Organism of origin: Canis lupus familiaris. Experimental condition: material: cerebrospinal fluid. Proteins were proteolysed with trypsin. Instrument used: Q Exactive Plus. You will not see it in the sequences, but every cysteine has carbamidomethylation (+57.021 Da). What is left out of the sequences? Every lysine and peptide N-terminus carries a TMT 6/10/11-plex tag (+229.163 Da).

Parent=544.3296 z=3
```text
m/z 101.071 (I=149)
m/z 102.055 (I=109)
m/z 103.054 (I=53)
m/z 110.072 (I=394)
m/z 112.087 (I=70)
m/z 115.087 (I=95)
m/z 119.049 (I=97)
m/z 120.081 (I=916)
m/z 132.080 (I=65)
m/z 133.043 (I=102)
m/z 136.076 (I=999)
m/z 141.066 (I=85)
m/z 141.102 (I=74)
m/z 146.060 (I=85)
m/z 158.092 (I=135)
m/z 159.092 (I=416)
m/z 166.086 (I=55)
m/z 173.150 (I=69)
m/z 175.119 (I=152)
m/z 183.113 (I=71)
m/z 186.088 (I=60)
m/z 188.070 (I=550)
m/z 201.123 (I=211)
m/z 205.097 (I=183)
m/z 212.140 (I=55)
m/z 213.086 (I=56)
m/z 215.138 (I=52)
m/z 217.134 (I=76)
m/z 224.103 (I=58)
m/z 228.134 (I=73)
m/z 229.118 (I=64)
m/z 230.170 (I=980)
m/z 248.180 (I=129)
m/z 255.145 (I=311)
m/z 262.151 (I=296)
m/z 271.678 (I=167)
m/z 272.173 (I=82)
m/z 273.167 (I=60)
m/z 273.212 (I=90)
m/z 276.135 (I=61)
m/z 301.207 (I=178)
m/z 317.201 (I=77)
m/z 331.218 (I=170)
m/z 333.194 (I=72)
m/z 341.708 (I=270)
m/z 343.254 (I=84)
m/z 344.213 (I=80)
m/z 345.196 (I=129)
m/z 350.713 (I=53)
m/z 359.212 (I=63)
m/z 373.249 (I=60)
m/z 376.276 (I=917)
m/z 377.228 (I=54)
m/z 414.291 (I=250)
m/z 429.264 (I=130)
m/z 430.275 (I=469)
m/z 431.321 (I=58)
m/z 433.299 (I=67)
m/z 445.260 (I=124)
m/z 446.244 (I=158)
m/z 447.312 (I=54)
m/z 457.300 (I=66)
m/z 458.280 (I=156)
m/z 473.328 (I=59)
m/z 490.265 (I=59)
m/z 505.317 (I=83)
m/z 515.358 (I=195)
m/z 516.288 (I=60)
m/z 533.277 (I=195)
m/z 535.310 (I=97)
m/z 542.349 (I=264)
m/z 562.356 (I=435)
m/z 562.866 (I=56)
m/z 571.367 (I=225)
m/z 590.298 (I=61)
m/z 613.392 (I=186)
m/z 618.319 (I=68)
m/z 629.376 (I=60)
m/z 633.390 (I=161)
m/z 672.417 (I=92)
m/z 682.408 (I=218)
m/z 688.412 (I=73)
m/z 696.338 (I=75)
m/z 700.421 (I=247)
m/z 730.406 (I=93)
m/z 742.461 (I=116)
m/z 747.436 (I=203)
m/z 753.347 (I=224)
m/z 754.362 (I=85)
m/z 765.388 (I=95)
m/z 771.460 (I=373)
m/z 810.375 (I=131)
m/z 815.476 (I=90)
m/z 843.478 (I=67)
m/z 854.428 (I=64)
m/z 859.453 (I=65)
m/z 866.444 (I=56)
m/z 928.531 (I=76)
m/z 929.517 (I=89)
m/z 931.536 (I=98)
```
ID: ALQASALNAWK
Reliability: 99%
Molecular formula: C69[13C]8H125N17[15N]2O19
Monoisotopic mass: 1629.9608 Da
Precursor mass error: +3.8 ppm
Matched intensity: 32%
Bond coverage: 10 of 10
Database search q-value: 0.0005
Protein: Fructose-bisphosphate aldolase (ALDOC, A0A8C0Z329)
Annotation: [(376.276, "y1 +K"), (562.356, "y2 +W"), (633.390, "y3 +A"), (317.201, "y3(2+)"), (747.436, "y4 +N"), (301.207, "b1 +A"), (414.291, "b2 +L"), (542.349, "b3 +Q"), (613.392, "b4 +A"), (700.421, "b5 +S"), (771.460, "b6 +A"), (273.167, "y2-NH3(2+)"), (730.406, "y4-NH3"), (682.408, "b5-H2O"), (273.212, "a1"), (101.071, "immonium Q"), (159.092, "immonium W"), (230.170, "intact tag")]